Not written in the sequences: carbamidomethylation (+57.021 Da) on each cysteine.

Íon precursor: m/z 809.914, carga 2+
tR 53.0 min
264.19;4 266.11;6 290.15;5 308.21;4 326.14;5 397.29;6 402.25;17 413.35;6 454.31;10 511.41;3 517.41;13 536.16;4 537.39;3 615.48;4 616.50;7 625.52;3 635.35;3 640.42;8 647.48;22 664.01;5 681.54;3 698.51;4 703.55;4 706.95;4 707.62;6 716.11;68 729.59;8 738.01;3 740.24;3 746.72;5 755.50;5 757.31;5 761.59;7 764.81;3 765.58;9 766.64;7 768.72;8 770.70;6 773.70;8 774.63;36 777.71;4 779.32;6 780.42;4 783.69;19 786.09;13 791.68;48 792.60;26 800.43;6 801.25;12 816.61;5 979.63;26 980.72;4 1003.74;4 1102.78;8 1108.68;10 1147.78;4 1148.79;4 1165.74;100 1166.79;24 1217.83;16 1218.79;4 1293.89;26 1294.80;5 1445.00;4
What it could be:
* STHKGEYSLVDLNR (confident, 99%)
Modifications: none
Elemental formula: C69H111N21O24
Calculated monoisotopic mass: 1617.8111 Da
Explained intensity: 58%
Bond coverage: 10 of 13
Protein's organism: Staphylococcus aureus
Measured neutral mass: 1617.813 Da
Order taken from the database: S1-T2, L12-R14
Fragment matches: 308.21 [b3-H2O]; 326.14 [b3]; 402.25 [y3 or b7(2+)]; 454.31 [b4]; 511.41 [b5]; 517.41 [y4]; 616.50 [y5]; 640.42 [b6]; 647.48 [y11(2+)]; 716.11 [y12(2+)]; 729.59 [y6]; 801.25 [parent-H2O(2+)]; 816.61 [y7]; 979.63 [y8]; 980.72 [y8 iso1]; 1003.74 [b9]; 1102.78 [b10]; 1108.68 [y9]; 1147.78 [y10-H2O]; 1165.74 [y10]; 1166.79 [y10 iso1]; 1217.83 [b11]; 1218.79 [b11 iso1]; 1293.89 [y11]; 1294.80 [y11 iso1]

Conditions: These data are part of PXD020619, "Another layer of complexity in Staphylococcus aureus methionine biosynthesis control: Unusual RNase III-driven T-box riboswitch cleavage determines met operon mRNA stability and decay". Organism of origin: Staphylococcus aureus subsp. aureus str. Newman. The study examines how a T-box riboswitch and RNase III/RNase J-mediated RNA decay control the methionine biosynthesis operon metICFE-mdh in Staphylococcus aureus. For proteomics, bacteria grown in chemically defined medium without methionine were given methionine and sampled over time, both for label-free protein quantification and for protein half-life determination by a SILAC-style heavy/light arginine and lysine medium switch. Protease for the digest: trypsin. How were the ions fragmented? By CID. Expect fragment mass errors of up to 0.5 m/z.